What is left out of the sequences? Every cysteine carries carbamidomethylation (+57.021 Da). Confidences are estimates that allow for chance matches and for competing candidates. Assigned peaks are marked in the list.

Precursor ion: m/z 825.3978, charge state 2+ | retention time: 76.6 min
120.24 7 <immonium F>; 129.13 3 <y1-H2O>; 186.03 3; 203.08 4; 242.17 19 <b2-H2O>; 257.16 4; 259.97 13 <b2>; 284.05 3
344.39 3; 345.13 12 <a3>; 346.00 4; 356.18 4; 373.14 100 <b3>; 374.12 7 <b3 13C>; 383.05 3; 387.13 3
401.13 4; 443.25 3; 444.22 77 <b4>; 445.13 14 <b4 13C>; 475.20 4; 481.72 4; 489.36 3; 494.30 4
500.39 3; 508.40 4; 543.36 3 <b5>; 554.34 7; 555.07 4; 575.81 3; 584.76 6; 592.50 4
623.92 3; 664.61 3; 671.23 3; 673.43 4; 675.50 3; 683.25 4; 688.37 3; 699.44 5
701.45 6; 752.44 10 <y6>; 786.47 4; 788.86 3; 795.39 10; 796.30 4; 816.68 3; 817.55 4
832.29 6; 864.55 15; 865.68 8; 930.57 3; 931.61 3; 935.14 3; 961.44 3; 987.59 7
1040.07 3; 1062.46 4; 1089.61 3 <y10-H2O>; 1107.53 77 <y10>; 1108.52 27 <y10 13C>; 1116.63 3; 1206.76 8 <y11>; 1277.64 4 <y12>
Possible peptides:
1) (+43.01)-SELAVPGSNPTFMEK: toss-up
Neutral mass: 1648.781 Da

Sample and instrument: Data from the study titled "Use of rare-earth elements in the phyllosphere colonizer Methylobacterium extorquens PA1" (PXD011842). Organism: Methylorubrum extorquens PA1. Sample conditions: strain: PA1; material: bacterial cells. The sample was digested using trypsin. Which instrument and fragmentation? Orbitrap Fusion and HCD. Expect fragment mass errors of up to 0.5 m/z.